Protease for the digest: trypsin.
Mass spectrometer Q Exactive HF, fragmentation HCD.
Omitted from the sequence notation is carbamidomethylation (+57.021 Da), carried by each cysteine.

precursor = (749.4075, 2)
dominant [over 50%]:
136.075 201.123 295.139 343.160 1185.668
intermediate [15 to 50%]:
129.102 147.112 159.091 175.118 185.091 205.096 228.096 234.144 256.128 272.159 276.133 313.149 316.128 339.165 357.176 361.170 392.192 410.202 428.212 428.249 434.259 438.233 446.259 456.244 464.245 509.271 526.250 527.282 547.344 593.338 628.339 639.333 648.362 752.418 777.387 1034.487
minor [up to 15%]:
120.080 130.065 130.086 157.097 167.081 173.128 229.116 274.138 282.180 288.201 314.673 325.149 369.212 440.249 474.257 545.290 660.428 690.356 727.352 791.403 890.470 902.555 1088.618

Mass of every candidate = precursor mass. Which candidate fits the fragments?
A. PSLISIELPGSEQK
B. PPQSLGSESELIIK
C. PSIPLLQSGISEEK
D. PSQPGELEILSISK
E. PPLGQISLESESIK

Option D. In terms of matched b and y ions, the counts are 2 for A, 3 for B, 2 for C, 12 for D and 1 for E.

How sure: 0.99
Ions assigned: y1-H2O = 129.102, y1-NH3 = 130.086, y1 = 147.112, a2 = 157.097, b2-H2O = 167.081, b2 = 185.091, y2 = 234.144, b3-H2O = 295.139, b3 = 313.149, b4-H2O = 392.192, b4 = 410.202, y4 = 434.259, internal PGELE = 526.250, y5 = 547.344, y11++ = 593.338, internal PGELEI = 639.333, y12-H2O++ = 648.362, y6 = 660.428, y8 = 902.555, y10 = 1088.618, y11 = 1185.668